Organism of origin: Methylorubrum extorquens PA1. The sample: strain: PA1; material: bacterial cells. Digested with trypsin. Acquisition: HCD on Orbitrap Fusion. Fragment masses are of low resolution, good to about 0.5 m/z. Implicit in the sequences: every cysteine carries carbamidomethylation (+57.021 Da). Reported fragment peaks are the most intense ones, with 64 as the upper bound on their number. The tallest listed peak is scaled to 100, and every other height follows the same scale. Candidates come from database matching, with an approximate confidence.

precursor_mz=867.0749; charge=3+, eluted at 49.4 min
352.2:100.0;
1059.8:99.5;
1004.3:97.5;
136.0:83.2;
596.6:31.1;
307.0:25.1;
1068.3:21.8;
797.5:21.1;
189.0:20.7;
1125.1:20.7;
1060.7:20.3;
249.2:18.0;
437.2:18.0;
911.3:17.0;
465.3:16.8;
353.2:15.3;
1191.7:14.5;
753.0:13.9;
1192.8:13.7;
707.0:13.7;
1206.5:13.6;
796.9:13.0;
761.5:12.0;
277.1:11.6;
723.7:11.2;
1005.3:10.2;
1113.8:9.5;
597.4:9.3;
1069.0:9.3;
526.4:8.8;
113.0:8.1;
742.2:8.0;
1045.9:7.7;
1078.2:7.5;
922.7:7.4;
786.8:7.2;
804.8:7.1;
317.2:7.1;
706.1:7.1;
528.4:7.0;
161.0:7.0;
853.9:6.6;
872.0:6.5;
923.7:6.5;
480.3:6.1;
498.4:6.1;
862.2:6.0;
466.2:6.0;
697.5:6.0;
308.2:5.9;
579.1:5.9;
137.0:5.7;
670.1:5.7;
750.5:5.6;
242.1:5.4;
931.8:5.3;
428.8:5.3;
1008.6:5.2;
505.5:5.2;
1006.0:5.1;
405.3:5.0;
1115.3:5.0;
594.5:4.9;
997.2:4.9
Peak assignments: immonium Y = 136.0, a2 = 161.0, b2 = 189.0, y2-18 = 242.1, y3 = 317.2, b3 = 352.2, b3+i = 353.2, a4 = 437.2, b4 = 465.3, b4+i = 466.2, y5 = 505.5, y11^2 = 596.6, y13^2 = 697.5, y14^2 = 761.5, y15^2 = 796.9, y17^2 = 911.3, y19^2 = 1004.3, y20^2 = 1068.3, y11 = 1191.7, y11+i = 1192.8, b11 = 1206.5
Candidates, best first:
1. GMYIQGEDIAQSDPDTHHVTSGLK	near certain, 99%
Mods: none | Elemental formula: C110H171N31O40S | Explained intensity: 52% | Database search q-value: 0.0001 | Observed mass: 2598.203 Da | Residues the ladder does not order: G1-M2, G6-E7, D8-I9, S12-D13, P14-V19, T20-S21, G22-K24